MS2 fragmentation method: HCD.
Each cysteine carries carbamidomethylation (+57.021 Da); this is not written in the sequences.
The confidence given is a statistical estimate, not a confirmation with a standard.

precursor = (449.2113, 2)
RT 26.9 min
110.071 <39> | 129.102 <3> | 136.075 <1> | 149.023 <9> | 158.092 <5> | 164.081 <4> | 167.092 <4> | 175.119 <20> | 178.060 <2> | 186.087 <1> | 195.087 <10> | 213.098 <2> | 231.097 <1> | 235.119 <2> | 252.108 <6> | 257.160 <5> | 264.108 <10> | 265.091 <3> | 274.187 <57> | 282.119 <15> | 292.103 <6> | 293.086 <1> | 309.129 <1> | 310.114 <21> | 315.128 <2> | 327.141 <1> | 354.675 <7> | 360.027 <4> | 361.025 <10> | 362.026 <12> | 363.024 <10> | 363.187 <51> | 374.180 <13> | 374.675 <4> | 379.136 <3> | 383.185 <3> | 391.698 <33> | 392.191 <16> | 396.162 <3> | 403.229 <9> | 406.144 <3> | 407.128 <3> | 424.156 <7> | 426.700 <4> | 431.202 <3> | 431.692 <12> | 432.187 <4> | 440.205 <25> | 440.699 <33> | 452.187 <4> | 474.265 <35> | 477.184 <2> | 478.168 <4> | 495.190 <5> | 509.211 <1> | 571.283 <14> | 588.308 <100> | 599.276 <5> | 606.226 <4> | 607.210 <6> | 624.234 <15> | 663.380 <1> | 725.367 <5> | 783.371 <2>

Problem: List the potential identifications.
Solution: N(deam)GHNAEVR (very high, 99%)

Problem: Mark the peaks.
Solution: 110.071 -> imm H; 158.092 -> y1-NH3; 167.092 -> internal-GH-CO; 175.119 -> y1; 186.087 -> internal-NA; 195.087 -> internal-GH; 252.108 -> internal-HN; 257.160 -> y2-NH3; 274.187 -> y2; 282.119 -> a3; 292.103 -> b3-H2O; 293.086 -> b3-NH3; 309.129 -> internal-GHN; 310.114 -> b3; 315.128 -> internal-NAE; 354.675 -> y6-NH3²⁺; 363.187 -> y6²⁺; 383.185 -> y7-NH3²⁺; 391.698 -> y7²⁺; 396.162 -> a4; 403.229 -> y3; 406.144 -> b4-H2O; 407.128 -> b4-NH3; 424.156 -> b4; 440.205 -> p-H2O²⁺; 440.699 -> p-NH3²⁺; 452.187 -> internal-HNAE; 474.265 -> y4; 477.184 -> b5-H2O; 478.168 -> b5-NH3; 495.190 -> b5; 571.283 -> y5-NH3; 588.308 -> y5; 606.226 -> b6-H2O; 607.210 -> b6-NH3; 624.234 -> b6; 725.367 -> y6

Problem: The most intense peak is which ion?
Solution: That peak, m/z 588.308, is y5: the last 5 residues (NAEVR), charge 1+.

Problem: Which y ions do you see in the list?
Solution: y1, y2, y3, y4, y5, y6 and y7.

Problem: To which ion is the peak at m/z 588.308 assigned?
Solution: It is y5 at m/z 588.308: the last 5 residues (NAEVR), charge 1+.

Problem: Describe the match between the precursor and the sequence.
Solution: The mass error is -2.2 ppm, as the calculated m/z is 449.2123.